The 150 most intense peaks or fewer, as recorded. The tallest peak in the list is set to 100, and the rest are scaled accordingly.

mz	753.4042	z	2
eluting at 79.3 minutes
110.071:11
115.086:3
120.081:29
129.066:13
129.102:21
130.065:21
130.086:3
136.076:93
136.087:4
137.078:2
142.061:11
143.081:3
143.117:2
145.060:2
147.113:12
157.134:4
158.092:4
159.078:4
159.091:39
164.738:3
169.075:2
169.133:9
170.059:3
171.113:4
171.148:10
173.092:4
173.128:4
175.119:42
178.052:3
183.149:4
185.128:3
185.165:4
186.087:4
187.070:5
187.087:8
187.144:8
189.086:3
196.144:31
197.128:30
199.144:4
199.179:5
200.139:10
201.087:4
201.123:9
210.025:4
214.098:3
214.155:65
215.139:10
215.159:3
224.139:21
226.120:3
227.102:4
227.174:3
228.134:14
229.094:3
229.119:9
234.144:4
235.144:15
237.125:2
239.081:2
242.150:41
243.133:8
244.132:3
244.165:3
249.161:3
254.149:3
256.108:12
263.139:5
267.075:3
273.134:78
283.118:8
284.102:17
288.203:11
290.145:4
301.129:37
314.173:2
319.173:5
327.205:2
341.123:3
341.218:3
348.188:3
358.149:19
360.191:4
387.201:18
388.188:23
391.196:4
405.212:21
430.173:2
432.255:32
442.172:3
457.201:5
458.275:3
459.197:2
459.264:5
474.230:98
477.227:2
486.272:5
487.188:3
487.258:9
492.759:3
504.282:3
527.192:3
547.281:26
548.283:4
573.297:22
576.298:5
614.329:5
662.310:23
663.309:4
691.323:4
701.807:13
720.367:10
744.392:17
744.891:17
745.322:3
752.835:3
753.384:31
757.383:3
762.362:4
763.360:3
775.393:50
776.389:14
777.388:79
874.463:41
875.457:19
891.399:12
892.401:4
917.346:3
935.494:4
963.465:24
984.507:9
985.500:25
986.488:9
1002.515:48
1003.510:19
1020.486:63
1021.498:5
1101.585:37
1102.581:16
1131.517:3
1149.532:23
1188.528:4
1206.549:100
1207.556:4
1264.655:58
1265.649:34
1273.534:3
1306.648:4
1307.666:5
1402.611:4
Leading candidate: QIYVQVIDDLSGR [0.99]
Chemical formula: C66H108N18O22
Precursor mass error: +3.5 ppm
Intensity explained: 40%
Bonds covered: 10 of 12
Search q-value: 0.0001
Order not fixed by the main ion series: Q1-I2, S11-G12
Fragment annotation: 136.076 (imm(Y)), 214.155 (a2+), 1264.655 (y11+), 775.393 (y7+), 1002.515 (y9+), 175.119 (y1+), 242.150 (b2+), 874.463 (y8+), 1101.585 (y10+), 1265.649 (y11+ M+1), 432.255 (y4+), 547.281 (y5+), 985.500 (y9-NH3+), 662.310 (y6+), 388.188 (b3-NH3+), 224.139 (b2-H2O+), 405.212 (b3+), 1003.510 (y9+ M+1), 387.201 (b3-H2O+), 744.392 (p-H2O++), 744.891 (p-H2O++ M+1), 1102.581 (y10+ M+1), 776.389 (y7+ M+1), 487.258 (b4-NH3+), 984.507 (y9-H2O+), 486.272 (b4-H2O+), 319.173 (y3+), 614.329 (b5-H2O+), 391.196 (YVQ internal), 158.092 (y1-NH3+), 548.283 (y5+ M+1), 663.309 (y6+ M+1), 341.218 (QVI internal), 215.159 (a2+ M+1), 757.383 (y7-H2O+), 504.282 (b4+), 492.759 (y9-H2O++), 137.078 (imm(Y) M+1)
Looks chimeric with: NWGEGWGFVPSDR [z=2] - 290.145 (y2+), 301.129 (b2+), 358.149 (b3+), 474.230 (y4+), 573.297 (y5+), 720.367 (y6+), 777.388 (y7+), 963.465 (y8+), 1020.486 (y9+), 1149.532 (y10+), 1206.549 (y11+)

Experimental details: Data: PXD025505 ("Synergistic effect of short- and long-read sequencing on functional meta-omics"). The study compares short-read, long-read and hybrid metagenomic assemblies for gene and protein prediction. For one human fecal sample from a healthy volunteer, metatranscriptomic and metaproteomic data were used to check the metagenome-based protein predictions. The single metaproteomic run is searched against the predicted protein databases. Recorded for this sample: organism: human gut metagenome; material: feces; clinical group: healthy; extract: protein fraction from sequential DNA/RNA/protein extraction, in-gel tryptic digest. The enzyme used for digestion was trypsin. MS used: Q Exactive HF.